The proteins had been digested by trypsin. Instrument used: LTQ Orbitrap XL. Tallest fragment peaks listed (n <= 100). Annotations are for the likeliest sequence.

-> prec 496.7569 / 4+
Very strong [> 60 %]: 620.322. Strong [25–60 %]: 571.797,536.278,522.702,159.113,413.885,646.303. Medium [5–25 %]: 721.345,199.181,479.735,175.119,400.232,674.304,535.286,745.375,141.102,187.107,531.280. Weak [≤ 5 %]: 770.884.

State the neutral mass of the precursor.
In daltons, 1982.998, from (m/z − 1.00728) × 4.

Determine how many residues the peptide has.
A total of 17 residues.

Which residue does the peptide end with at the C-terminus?
Arginine, written R.

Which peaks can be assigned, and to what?
175.12: y1, 479.74: y7 2+, 536.28: y8 2+, 571.80: y9 2+, 620.32: y10 2+, 413.89: y10 3+, 770.88: y13 2+, 187.11: b2, 531.28: b5, 646.30: b6, 745.38: b7, 159.11: a2

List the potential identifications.
SVEKSDVPALQNC[+57.0215]PQRR 99%

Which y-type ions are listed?
y1, y7, y8, y9, y10 and y13.

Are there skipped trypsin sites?
2, C-terminal to K4 and R16.

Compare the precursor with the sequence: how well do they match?
Calculated m/z 496.7562 implies an error of +1.5 ppm.

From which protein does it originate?
Small ribosomal subunit protein uS12 (rpsL, Q88QP0), residues 15 to 31.